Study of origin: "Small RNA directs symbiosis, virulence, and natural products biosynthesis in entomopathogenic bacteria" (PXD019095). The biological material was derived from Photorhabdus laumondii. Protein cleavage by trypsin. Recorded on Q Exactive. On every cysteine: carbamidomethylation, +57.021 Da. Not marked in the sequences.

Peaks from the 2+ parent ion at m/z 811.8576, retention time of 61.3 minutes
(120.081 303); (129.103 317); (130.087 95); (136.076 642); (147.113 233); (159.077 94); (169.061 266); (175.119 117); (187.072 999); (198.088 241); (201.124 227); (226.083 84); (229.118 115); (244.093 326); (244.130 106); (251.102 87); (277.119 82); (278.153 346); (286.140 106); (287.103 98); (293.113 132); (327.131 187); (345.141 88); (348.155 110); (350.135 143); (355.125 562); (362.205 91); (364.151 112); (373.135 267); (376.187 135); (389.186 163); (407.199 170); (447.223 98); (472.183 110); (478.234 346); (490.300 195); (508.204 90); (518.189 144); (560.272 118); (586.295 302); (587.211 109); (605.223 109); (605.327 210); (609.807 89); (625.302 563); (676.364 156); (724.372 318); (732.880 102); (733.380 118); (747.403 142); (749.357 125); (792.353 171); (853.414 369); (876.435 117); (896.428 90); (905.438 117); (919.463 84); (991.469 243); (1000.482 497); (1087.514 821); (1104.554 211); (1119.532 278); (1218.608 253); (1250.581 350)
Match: EGGEYSFEVFAEMK, very strong, 99%
Monoisotopic mass: 1621.6970 Da
Cleavages seen: 12 of 13
Residues whose order the peaks leave open: E1-G2
Fragment annotation: 147.113 -> y1 | 278.153 -> y2 | 407.199 -> y3 | 478.234 -> y4 | 625.302 -> y5 | 724.372 -> y6 | 853.414 -> y7 | 1000.482 -> y8 | 1087.514 -> y9 | 1250.581 -> y10 | 187.072 -> b2 | 244.093 -> b3 | 373.135 -> b4 | 129.103 -> y1-H2O | 130.087 -> y1-NH3 | 389.186 -> y3-H2O | 169.061 -> b2-H2O | 226.083 -> b3-H2O | 355.125 -> b4-H2O | 518.189 -> b5-H2O | 605.223 -> b6-H2O | 159.077 -> a2 | 345.141 -> a4 | 201.124 -> internal EV-CO | 229.118 -> internal EV | 251.102 -> internal YS | 277.119 -> internal FE | 293.113 -> internal EY | 348.155 -> internal FAE | 350.135 -> internal GEY | 364.151 -> internal SFE | 376.187 -> internal FEV | 447.223 -> internal EVFA | 120.081 -> imm F | 136.076 -> imm Y